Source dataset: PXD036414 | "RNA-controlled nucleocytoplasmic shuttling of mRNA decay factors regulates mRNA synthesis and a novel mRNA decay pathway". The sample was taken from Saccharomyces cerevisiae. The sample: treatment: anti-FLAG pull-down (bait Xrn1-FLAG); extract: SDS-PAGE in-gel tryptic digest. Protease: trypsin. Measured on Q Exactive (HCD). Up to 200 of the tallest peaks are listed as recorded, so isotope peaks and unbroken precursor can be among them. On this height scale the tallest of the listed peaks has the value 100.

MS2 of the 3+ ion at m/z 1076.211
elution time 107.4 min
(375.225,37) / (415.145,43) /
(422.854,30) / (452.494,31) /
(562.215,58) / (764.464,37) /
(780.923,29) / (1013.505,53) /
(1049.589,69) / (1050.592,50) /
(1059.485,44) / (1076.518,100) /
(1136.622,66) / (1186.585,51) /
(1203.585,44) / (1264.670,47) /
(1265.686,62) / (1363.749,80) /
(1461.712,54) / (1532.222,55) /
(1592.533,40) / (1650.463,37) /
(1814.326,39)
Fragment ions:
375.225	y3
1049.589	y9
1136.622	y10
1264.670	y11
1363.749	y12
1186.585	b12-NH3
415.145	internal PSDD
562.215	internal PSDDF
1050.592	y9 isotope
Top candidate: GQSTPFTNVSAIPSDDFVVQSGEVYLIDLK
Reliability: 60%